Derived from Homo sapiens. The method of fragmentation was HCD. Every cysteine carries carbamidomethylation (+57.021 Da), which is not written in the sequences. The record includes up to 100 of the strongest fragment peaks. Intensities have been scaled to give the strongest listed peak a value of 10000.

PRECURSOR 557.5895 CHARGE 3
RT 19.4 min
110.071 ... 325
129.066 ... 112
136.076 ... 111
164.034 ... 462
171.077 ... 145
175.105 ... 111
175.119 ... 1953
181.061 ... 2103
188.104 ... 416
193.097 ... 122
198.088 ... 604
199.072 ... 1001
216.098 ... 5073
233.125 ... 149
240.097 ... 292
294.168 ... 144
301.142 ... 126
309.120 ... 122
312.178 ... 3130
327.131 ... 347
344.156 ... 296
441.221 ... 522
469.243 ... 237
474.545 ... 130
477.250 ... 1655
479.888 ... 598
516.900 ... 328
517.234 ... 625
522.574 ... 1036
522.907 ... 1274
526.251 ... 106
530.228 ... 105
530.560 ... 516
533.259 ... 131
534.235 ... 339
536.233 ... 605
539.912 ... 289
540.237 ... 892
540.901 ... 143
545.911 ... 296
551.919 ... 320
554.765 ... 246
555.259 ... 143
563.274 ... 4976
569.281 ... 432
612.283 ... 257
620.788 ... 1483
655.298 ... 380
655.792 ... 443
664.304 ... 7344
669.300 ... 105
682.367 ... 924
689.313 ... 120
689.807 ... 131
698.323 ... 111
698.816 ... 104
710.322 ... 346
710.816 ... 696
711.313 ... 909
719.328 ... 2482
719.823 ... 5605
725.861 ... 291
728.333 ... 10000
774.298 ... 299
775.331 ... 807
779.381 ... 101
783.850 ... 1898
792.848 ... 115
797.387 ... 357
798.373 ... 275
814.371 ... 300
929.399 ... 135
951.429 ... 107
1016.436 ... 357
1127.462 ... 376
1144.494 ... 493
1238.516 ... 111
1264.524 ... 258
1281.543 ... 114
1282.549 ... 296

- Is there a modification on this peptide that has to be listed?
  No, none.

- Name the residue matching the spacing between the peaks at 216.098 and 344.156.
  Delta = 128.058; match: glutamine (Q) (residue mass 128.059).

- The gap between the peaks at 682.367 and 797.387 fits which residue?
  Gap: 115.020 | Match: aspartate (D) | Residue mass: 115.027

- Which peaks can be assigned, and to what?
  y12²⁺ (728.333), y11²⁺ (664.304), y12-NH3²⁺ (719.823), b2 (216.098), y9²⁺ (563.274), y2 (312.178), y12-H2O²⁺ (719.328), y1 (175.119), y13-NH3²⁺ (783.850), y7²⁺ (477.250), y10²⁺ (620.788), b2-NH3 (199.072), y5 (682.367), b2-H2O (198.088), y3 (441.221), y11-NH3²⁺ (655.792), y4 (569.281), a2 (188.104), y11-H2O²⁺ (655.298), y6 (797.387), b3-NH3 (327.131), H immonium (110.071), b3 (344.156), y9-NH3²⁺ (554.765), y2-H2O (294.168), y8-NH3²⁺ (526.251), y6-H2O (779.381)

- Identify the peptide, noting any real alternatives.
  - SQQSDGDRDLQEHR, very strong, 99%

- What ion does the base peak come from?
  m/z 728.333, ion y12²⁺, the last 12 residues (QSDGDRDLQEHR), charge 2+.

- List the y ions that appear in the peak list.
  y1, y2, y3, y4, y5, y6, y7, y9, y10, y11 and y12.

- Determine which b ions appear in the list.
  b2 and b3.